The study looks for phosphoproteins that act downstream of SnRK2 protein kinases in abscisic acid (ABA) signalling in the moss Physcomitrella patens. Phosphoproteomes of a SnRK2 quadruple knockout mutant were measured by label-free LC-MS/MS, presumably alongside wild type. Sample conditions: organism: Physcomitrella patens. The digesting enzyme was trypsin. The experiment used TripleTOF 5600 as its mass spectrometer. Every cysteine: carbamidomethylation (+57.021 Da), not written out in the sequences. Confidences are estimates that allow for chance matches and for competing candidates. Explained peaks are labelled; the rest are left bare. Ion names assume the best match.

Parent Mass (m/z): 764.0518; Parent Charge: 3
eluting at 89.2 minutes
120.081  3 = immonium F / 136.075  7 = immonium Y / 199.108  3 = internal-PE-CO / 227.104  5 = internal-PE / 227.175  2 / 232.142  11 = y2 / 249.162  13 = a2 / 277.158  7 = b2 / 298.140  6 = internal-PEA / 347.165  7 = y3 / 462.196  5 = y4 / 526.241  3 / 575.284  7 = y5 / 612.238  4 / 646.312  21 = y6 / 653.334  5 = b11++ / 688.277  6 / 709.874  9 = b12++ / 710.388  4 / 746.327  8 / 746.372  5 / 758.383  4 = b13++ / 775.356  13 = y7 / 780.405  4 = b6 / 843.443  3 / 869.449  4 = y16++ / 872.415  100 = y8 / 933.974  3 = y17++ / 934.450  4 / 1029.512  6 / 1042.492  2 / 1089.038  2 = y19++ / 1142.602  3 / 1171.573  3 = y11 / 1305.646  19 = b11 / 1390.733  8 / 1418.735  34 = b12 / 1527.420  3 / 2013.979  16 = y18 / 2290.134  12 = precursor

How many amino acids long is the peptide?
The peptide has 20 residues.

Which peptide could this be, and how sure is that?
LYFEARPLEEGLPEAIDDGR (confidence 0.99)

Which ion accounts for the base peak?
You are looking at y8 at m/z 872.415, which corresponds to the last 8 residues (PEAIDDGR), charge 1+.

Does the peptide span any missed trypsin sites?
The peptide contains none.

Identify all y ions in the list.
y2, y3, y4, y5, y6, y7, y8, y11, y16, y17, y18 and y19.

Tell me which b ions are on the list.
b2, b6, b11, b12 and b13.